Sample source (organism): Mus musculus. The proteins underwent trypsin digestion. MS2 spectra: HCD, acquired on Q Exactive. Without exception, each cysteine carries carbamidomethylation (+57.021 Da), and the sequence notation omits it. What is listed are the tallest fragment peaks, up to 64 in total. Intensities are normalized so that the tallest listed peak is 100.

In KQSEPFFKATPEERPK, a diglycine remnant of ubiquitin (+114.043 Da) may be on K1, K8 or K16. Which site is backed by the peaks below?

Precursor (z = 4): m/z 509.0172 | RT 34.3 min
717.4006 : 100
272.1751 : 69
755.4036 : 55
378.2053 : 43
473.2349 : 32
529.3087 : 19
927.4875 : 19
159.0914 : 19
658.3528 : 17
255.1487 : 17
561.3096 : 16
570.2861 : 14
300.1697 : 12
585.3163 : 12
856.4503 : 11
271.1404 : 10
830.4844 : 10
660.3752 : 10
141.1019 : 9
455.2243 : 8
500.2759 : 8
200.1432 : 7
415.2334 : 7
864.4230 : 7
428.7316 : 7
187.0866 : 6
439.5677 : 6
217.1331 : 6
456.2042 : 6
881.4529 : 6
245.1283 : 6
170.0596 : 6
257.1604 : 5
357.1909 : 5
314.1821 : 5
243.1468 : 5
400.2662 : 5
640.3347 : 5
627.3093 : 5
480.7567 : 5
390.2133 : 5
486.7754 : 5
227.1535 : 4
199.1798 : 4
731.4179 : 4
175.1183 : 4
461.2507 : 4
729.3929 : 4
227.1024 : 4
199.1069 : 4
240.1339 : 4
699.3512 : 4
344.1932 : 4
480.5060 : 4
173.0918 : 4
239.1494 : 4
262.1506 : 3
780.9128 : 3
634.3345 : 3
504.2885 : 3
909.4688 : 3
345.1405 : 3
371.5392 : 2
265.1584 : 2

Site = K8; peptide = KQSEPFFK(gg)ATPEERPK. Localization to K8 is in line with b4 at 473.2349, b5 at 570.2861 and y9²⁺ at 585.3163; localization to K1 is not. Putting the modification on K8 matches y6²⁺ at 378.2053, y4 at 529.3087 and y6 at 755.4036; putting it on K16 does not.

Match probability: 99%
Fragment annotation:
ion	m/z
int AT	173.0918
int TP	199.1069
int PF-CO	217.1331
int EP	227.1024
b2-H2O	239.1494
b2-NH3	240.1339
int PF	245.1283
b2	257.1604
y4²⁺	265.1584
int K(gg)A	314.1821
b3	344.1932
int QSE	345.1405
y6²⁺	378.2053
int FK(gg)	390.2133
y3	400.2662
y7²⁺	428.7316
y10³⁺	439.5677
b4-H2O	455.2243
b4-NH3	456.2042
int FK(gg)A	461.2507
b4	473.2349
y4	529.3087
b5	570.2861
y9²⁺	585.3163
int PFFK(gg)	634.3345
y5-H2O	640.3347
y5	658.3528
b6-H2O	699.3512
y6	755.4036
y12²⁺	780.9128
y7	856.4503
b7	864.4230
y8	927.4875